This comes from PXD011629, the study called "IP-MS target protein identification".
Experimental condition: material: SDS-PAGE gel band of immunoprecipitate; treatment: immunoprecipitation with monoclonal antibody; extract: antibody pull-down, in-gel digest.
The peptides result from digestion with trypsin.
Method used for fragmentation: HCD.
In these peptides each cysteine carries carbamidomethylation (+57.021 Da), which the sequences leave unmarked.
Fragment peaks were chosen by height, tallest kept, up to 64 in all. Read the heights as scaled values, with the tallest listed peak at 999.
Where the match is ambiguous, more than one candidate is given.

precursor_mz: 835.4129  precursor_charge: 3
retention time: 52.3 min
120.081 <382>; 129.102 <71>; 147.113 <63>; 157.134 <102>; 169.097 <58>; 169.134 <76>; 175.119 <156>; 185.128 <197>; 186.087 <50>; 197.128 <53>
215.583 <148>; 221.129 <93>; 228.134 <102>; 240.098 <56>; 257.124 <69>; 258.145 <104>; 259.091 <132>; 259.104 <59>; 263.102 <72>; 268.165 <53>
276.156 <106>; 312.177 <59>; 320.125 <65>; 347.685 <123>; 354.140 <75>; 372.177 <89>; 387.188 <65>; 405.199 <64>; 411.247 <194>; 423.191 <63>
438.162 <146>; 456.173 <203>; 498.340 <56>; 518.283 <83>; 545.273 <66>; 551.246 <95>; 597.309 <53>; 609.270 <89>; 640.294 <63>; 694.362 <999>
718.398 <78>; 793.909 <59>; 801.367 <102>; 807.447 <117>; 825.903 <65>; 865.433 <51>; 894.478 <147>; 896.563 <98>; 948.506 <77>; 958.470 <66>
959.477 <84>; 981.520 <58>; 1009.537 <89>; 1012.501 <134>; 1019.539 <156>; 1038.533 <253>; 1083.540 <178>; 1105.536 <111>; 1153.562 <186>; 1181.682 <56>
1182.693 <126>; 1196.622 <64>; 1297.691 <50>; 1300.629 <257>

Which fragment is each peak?
175.119 = y1 +R; 312.177 = y2 +H; 411.247 = y3 +V; 597.309 = y5 +AD; 694.362 = y6 +P; 347.685 = y6^2; 807.447 = y7 +L; 894.478 = y8 +S; 981.520 = y9 +S; 1038.533 = y10 +G; 1153.562 = y11 +D; 1300.629 = y12 +F; 185.128 = b2 +LA; 958.470 = b9; 1105.536 = b10 +F; 157.134 = a2; 169.097 = internal PA; 228.134 = internal LN; 263.102 = internal FD; 320.125 = internal FDG; 120.081 = immonium F

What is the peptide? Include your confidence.
LALNVM(+15.99)ADNFVFDGSSLPADVHR
Estimated probability: 0.99

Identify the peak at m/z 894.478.
It is y8 at m/z 894.478: the last 8 residues (SLPADVHR), charge 1+.

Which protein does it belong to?
Lipid scramblase CLPTM1L (CLPTM1L, Q96KA5, Homo sapiens), residues 174 to 196.

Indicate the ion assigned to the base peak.
What appears at m/z 694.362 is y6, namely the last 6 residues (PADVHR), charge 1+.